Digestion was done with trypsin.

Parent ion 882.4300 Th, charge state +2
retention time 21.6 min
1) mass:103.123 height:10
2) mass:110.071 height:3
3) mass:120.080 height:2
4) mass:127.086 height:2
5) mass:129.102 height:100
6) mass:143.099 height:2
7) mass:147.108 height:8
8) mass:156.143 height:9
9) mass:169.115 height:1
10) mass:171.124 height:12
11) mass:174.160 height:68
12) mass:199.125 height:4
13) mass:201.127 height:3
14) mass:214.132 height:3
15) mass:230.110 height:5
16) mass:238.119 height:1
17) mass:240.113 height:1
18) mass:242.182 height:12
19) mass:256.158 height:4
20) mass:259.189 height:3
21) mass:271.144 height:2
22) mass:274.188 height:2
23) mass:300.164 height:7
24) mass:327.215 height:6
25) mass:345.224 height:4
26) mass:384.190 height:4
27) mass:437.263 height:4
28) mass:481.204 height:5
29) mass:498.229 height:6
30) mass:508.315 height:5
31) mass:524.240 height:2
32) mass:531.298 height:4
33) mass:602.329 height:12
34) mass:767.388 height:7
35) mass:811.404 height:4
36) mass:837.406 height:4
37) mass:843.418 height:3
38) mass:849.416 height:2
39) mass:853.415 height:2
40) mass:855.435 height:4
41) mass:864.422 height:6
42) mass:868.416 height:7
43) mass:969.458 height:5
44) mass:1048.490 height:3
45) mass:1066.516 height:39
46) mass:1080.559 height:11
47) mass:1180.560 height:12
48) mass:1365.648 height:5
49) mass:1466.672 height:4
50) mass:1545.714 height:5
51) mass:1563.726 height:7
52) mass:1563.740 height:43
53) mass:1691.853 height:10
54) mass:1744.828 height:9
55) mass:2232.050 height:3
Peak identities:
m/z 524.240: y4
m/z 811.404: y7
m/z 868.416: y8
m/z 969.458: y9
m/z 1066.516: y10
m/z 1180.560: y11
m/z 1365.648: y13
m/z 1466.672: y14
m/z 1563.740: y15
m/z 1048.490: y10-H2O
m/z 1545.714: y15-H2O
m/z 384.190: int PTGQ
m/z 498.229: int PTGQN
m/z 120.080: F immonium
What it could be:
  TVPTGQNPTGSSLSFDR (0.99)
PTMs: none
Mass error: -1.8 ppm
Bonds covered: 9 of 16
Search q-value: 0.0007
Specificity: one end was not made by the enzyme
Residues whose order the peaks leave open: T1-V2, G5-Q6, S11-L13, S14-R17